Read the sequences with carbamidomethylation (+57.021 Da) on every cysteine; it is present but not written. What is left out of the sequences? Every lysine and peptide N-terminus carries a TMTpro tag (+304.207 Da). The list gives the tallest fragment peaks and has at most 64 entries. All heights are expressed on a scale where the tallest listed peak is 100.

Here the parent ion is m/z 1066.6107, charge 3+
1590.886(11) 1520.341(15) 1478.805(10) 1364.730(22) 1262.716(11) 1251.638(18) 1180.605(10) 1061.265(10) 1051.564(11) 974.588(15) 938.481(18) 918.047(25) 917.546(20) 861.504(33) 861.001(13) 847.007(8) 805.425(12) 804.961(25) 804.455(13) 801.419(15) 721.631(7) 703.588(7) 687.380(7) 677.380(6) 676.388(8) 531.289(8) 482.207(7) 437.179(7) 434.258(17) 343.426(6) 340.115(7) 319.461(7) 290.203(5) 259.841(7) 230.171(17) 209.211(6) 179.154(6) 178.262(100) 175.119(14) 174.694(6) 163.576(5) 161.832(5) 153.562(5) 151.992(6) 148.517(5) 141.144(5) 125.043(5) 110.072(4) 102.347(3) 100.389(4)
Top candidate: EIEELKQELILAEIHNGVEQVR, probability 0.99
Mass error: +4.7 ppm
Matched intensity: 40%
Backbone bonds with an ion: 14 of 21
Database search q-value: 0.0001
Species: Mus musculus
Neutral mass: 3196.810 Da
Residues whose order the peaks leave open: I2-E3, L5-E8, G17-V18, E19-V21
Ions assigned: 918.047 -> b10++ isotope, 1364.730 -> y12, 917.546 -> b10++, 1251.638 -> y11, 938.481 -> y8, 434.258 -> b1, 801.419 -> y7, 175.119 -> y1, 861.001 -> b9++, 804.455 -> b8++, 805.425 -> b4, 1051.564 -> y9, 1590.886 -> y14, 1180.605 -> y10, 676.388 -> b3, 531.289 -> y4, 687.380 -> y6, 110.072 -> imm H

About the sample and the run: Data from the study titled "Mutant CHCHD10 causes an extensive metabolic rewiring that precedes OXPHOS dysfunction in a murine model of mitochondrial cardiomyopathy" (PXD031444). Sample organism: Mus musculus. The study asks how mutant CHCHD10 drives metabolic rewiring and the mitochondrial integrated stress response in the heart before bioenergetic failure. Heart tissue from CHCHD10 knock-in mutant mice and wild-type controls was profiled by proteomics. Protease for the digest: trypsin. Acquisition: HCD on Orbitrap Fusion Lumos.